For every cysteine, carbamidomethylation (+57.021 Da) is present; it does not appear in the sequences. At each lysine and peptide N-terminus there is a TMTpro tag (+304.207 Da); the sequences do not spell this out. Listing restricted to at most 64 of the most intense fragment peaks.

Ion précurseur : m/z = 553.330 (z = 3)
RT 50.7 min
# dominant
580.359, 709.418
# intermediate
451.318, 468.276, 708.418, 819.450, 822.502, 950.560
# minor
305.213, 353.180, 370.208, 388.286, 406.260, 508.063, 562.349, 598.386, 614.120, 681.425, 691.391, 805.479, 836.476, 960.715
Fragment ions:
m/z 305.213: tag ion
m/z 370.208: internal-QLQ
m/z 451.318: y1
m/z 468.276: b1
m/z 562.349: y2-H2O
m/z 580.359: y2
m/z 681.425: a3
m/z 691.391: y3-NH3
m/z 708.418: y3
m/z 709.418: b3
m/z 805.479: b4-NH3
m/z 819.450: y4-NH3
m/z 822.502: b4
m/z 836.476: y4
m/z 950.560: b5
Suggested sequence: YLQLQQEK
ID confidence: near certain, 99%
Other contenders: none close
Modifications: only the fixed ones | Chemical formula: C63[13C]14H126N14[15N]4O21 | Intensity explained: 94% | Cleavages seen: 6 of 7 | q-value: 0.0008 | Protein match: Golgi integral membrane protein 4 (GOLIM4, O00461) | Protein's organism: Homo sapiens | Precursor neutral mass: 1656.968 Da | Order not shown by the fragments: L2-Q3

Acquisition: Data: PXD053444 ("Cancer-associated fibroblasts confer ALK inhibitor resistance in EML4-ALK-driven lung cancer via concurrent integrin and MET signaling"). The biological material was derived from Homo sapiens. The study asks how cancer-associated fibroblasts make EML4-ALK-driven non-small cell lung cancer cells resistant to ALK kinase inhibitors. Cell-type-specific labelling with amino acid precursors (CTAP) was combined with TMTpro 16-plex expression proteomics to compare cancer cells in monoculture and in coculture with fibroblasts, treated with vehicle (DMSO) or an ALK inhibitor, with 4 replicates each. All runs here are high-pH fractions of one multiplexed pool. Sample conditions: run type: fraction series; extract: whole proteome (no phospho-enrichment); tmt channels: vehicle (DMSO) or ALK inhibitor (AL1), monoculture or coculture with fibroblasts, 4 replicates each; fraction: 19. Digested with trypsin. The data come from Q Exactive.